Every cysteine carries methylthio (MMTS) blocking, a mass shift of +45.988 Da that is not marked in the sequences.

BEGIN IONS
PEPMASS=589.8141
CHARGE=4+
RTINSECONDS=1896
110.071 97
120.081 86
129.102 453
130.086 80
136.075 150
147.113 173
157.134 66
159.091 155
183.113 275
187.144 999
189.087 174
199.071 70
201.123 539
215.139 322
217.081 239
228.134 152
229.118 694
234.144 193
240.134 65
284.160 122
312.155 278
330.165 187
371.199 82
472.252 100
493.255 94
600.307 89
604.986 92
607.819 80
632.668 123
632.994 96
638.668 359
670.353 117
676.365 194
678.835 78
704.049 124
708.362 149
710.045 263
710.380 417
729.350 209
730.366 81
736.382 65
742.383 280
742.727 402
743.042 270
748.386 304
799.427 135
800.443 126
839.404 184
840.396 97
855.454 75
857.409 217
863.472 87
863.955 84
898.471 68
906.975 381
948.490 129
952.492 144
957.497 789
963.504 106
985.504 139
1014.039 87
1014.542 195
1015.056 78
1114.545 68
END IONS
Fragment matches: 147.113: y1 +K | 234.144: y2 +S | 371.199: y3 +H | 472.252: y4 +T | 600.307: y5 +Q | 729.350: y6 +E | 857.409: y7 +Q | 985.504: y8 +K | 493.255: y8++ | 1114.545: y9 +E | 678.835: y11++ +EL | 799.427: y13++ +LK | 906.975: y15++ +SQ | 604.986: y15+++ | 957.497: y16++ +T | 638.668: y16+++ | 1014.039: y17++ +L | 676.365: y17+++ | 710.045: y18+++ +T | 748.386: y19+++ +D | 229.118: b2 +ID | 330.165: b3 +T | 708.362: b18+++ | 129.102: y1-H2O | 130.086: y1-NH3 | 839.404: y7-H2O | 948.490: y16-H2O++ | 312.155: b3-H2O | 201.123: a2 | 187.144: internal TL-CO | 189.087: internal TS | 199.071: internal DT-H2O | 215.139: internal TL | 217.081: internal DT | 110.071: imm. H | 710.380: y18+++ isotope | 1014.542: y17++ isotope
Shortlist:
- IDTLTSQLKELEKQEQTHSK | 0.99
Molecular formula: C100H170N28O37
Precursor mass error: -0.4 ppm
Protein's organism: Homo sapiens

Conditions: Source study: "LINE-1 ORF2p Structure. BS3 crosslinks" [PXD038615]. The sample was sourced from Homo sapiens. Sample details: material: purified full-length ORF2p protein; treatment: BS3 cross-linker. For digestion, trypsin was used. Tandem mass spectra were obtained on Orbitrap Exploris 480 by means of HCD fragmentation.